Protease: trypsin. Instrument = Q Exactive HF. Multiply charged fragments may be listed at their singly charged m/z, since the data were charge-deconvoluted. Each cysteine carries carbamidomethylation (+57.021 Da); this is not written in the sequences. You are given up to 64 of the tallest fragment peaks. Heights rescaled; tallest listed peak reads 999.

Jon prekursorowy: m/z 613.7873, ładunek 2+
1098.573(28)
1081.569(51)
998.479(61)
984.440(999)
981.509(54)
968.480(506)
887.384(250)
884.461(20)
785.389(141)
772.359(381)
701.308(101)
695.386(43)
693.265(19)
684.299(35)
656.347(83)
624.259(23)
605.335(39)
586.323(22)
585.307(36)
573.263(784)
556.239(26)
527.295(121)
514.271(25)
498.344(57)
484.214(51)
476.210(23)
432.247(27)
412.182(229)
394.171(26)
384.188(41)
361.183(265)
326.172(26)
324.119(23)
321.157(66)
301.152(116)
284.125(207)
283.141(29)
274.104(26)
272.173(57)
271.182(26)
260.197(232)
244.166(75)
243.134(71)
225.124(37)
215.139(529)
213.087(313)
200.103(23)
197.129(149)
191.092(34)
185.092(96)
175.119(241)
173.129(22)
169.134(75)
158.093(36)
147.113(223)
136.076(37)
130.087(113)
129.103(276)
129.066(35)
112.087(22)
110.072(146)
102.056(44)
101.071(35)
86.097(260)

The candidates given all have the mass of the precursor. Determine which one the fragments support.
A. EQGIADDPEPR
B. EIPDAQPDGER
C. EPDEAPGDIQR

The answer is EIPDAQPDGER, option B.

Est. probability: 0.99
Annotation: 86.097 imm. L/I, 101.071 imm. Q, 102.056 a1, 112.087 imm. R-NH3, 158.093 y1-NH3, 175.119 y1, 185.092 int PD-CO, 200.103 int AQ, 213.087 int PD, 215.139 a2, 225.124 b2-H2O, 243.134 b2, 284.125 int PDA, 326.172 int IPD, 361.183 y3, 412.182 int PDAQ, 476.210 y4, 484.214 y9-NH3 2+, 556.239 y5-NH3, 573.263 y5, 624.259 int PDAQPD, 684.299 y6-NH3, 772.359 y7, 887.384 y8, 984.440 y9